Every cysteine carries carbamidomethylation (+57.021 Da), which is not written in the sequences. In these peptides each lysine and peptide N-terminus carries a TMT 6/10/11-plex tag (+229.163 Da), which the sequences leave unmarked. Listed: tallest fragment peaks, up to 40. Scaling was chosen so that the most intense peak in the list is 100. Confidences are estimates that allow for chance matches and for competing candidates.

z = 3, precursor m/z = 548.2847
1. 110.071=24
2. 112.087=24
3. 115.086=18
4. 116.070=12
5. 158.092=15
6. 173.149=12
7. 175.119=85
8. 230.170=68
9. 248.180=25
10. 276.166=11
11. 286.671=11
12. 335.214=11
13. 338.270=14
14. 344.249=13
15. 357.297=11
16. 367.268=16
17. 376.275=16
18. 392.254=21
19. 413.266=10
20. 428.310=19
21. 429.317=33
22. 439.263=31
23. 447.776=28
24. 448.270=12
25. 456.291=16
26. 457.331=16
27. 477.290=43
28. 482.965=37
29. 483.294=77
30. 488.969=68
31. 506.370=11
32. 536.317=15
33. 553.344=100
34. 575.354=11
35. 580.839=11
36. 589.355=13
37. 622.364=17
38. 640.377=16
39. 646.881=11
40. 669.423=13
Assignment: RS(ph)LTRS(ph)PPAIR (0.60); or RSLT(ph)RS(ph)PPAIR (0.40)
From protein: Serine/arginine repetitive matrix protein 2 (SRRM2, Q9UQ35); Taxon: Homo sapiens; Measured neutral mass: 1641.832 Da
Identified fragments for the first candidate: 112.087 -> immonium R-NH3; 158.092 -> y1-NH3; 175.119 -> y1; 230.170 -> intact tag; 335.214 -> b4-H3PO4++; 413.266 -> b5-H3PO4++; 439.263 -> y4-NH3; 456.291 -> y4; 536.317 -> y5-NH3; 553.344 -> y5; 622.364 -> y6-H3PO4; 669.423 -> b4-H3PO4

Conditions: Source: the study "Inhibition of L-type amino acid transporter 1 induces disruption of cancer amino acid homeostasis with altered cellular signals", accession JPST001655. The biological source of the sample is Homo sapiens. Digestion: trypsin. Instrument: Q Exactive.